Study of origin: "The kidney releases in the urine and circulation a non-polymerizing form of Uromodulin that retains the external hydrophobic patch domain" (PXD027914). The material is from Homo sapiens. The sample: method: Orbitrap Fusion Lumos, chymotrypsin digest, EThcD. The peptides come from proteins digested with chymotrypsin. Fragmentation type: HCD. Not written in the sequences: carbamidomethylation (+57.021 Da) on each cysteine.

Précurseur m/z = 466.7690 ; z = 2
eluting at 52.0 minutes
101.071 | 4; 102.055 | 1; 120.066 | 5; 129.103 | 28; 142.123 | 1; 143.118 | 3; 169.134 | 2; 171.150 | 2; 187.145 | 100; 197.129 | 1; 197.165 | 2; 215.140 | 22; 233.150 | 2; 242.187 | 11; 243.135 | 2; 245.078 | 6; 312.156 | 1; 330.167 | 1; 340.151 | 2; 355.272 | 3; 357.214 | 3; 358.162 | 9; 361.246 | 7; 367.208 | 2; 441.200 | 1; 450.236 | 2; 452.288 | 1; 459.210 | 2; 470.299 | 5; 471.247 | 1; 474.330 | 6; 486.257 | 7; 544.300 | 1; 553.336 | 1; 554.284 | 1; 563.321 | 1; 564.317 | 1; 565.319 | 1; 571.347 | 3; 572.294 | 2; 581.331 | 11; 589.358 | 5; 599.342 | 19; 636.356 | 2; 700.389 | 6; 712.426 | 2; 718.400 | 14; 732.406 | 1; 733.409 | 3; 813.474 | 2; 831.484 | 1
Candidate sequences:
#1 TLEDLKIT - secure
Modifications: none | Intensity explained: 72% | Cleavages seen: 7 of 7 | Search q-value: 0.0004 | Source protein: Monocyte differentiation antigen CD14 (CD14, P08571) | Protein positions: 122-129 | Species: Homo sapiens | Precursor neutral mass: 931.523 Da | Stretches of unproven order: none
Peak labels: 102.055 -> y(1)-H2O, 120.066 -> y(1), 187.145 -> a(2), 197.129 -> b(2)-H2O, 215.140 -> b(2), 233.150 -> y(2), 242.187 -> int. LK, 243.135 -> int. LE, 245.078 -> int. ED, 340.151 -> int. LED-H2O, 355.272 -> int. LKI, 357.214 -> int. DLK, 358.162 -> int. LED, 361.246 -> y(3), 441.200 -> b(4)-H2O, 459.210 -> b(4), 470.299 -> int. DLKI, 471.247 -> int. LEDL, 474.330 -> y(4), 486.257 -> int. EDLK, 544.300 -> a(5), 554.284 -> b(5)-H2O, 571.347 -> y(5)-H2O, 572.294 -> b(5), 589.358 -> y(5), 700.389 -> b(6), 718.400 -> y(6), 813.474 -> b(7), 831.484 -> y(7)